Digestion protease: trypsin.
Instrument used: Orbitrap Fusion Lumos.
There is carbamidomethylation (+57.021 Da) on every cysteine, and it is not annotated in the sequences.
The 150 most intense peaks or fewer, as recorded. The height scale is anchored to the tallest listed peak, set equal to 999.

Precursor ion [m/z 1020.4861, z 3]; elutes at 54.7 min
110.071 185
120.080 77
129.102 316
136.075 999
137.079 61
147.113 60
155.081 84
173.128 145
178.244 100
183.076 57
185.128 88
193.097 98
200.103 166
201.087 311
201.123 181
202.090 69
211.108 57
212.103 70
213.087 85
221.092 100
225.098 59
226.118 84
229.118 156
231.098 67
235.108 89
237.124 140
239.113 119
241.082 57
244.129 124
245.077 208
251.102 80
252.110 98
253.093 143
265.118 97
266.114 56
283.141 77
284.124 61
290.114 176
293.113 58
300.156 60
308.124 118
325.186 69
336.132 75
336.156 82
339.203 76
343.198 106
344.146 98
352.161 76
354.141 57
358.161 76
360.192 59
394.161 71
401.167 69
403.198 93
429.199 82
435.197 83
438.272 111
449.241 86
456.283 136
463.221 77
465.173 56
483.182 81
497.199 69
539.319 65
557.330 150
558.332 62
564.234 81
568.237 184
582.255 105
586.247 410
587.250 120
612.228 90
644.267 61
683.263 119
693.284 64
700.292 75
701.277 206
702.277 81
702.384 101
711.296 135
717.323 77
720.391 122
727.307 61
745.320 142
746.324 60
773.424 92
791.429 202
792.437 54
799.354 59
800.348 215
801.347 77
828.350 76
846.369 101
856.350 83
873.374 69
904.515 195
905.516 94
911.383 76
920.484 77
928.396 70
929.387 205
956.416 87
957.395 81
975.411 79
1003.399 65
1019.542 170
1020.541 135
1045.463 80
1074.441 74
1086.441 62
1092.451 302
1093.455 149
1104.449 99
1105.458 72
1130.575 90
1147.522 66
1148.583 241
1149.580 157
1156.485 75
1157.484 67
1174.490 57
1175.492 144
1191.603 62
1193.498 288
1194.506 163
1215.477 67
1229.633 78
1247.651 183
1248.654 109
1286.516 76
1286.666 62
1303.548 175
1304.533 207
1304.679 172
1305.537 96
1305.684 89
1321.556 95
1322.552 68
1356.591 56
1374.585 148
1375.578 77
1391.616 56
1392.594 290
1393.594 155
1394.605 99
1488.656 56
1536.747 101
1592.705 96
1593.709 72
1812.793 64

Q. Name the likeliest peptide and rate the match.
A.
1. VDKLTYALDEVGYSIAQTYEVN[+0.9840]HTEEA (0.98)

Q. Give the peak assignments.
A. immonium H (110.071) | immonium Y (136.075) | immonium Y iso1 (137.079) | SI-CO internal (173.128) | AL internal (185.128) | GY-CO internal (193.097) | AQ internal (200.103) | y2-H2O (201.087) | SI internal (201.123) | y2-H2O iso1 (202.090) | TE-H2O internal (213.087) | GY internal (221.092) | N[+0.9840]H-CO internal (225.098) | LD internal (229.118) | TE internal (231.098) | YA internal (235.108) | TY-CO internal (237.124) | HT internal (239.113) | DK internal (244.129) | DE internal (245.077) | YS internal (251.102) | N[+0.9840]H internal (253.093) | TY internal (265.118) | GYS-H2O internal (290.114) | YE internal (293.113) | ALD internal (300.156) | GYS internal (308.124) | b3-H2O (325.186) | N[+0.9840]HT-H2O internal (336.132) | TYA internal (336.156) | b3 (343.198) | DEV internal (344.146) | VN[+0.9840]H internal (352.161) | N[+0.9840]HT internal (354.141) | LDE internal (358.161) | TYE internal (394.161) | DEVG internal (401.167) | ALDE internal (429.199) | b4-H2O (438.272) | LTYA internal (449.241) | b4 (456.283) | YALD internal (463.221) | N[+0.9840]HTE internal (483.182) | HTEE internal (497.199) | b5-H2O (539.319) | b5 (557.330) | b5 iso1 (558.332) | y5-H2O (568.237) | y5 (586.247) | y5 iso1 (587.250) | y6-H2O (683.263) | y6 (701.277) | y6 iso1 (702.277) | b6-H2O (702.384) | b6 (720.391) | b7-H2O (773.424) | b7 (791.429) | b7 iso1 (792.437) | y7 (800.348) | y7 iso1 (801.347) | b8 (904.515) | b8 iso1 (905.516) | y8-H2O (911.383) | y8 (929.387) | y9-H2O (1074.441) | y9 (1092.451) | y9 iso1 (1093.455) | b10 (1148.583) | b10 iso1 (1149.580) | y10-H2O (1175.492) | y10 (1193.498) | y10 iso1 (1194.506) | b11-H2O (1229.633) | b11 (1247.651) | b11 iso1 (1248.654) | b12-H2O (1286.666) | y11-H2O (1303.548) | y11-NH3 (1304.533) | b12 (1304.679) | y11-NH3 iso1 (1305.537) | b12 iso1 (1305.684) | y11 (1321.556) | y11 iso1 (1322.552) | y12-H2O (1374.585) | y12-H2O iso1 (1375.578) | y12 (1392.594) | y12 iso1 (1393.594) | y12 iso2 (1394.605) | y13-NH3 (1488.656) | y14 (1592.705) | y14 iso1 (1593.709) | y16 (1812.793)

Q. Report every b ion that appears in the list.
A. b3, b4, b5, b6, b7, b8, b10, b11 and b12.

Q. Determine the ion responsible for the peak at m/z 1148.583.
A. The signal at m/z 1148.583 corresponds to b10, namely the first 10 residues (VDKLTYALDE), charge 1+.

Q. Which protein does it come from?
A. MotA/TolQ/ExbB proton channel family protein (CLI71_07610, A0A0H5B5E1), residues 253 to 279 (other genes whose proteins hold it: 1).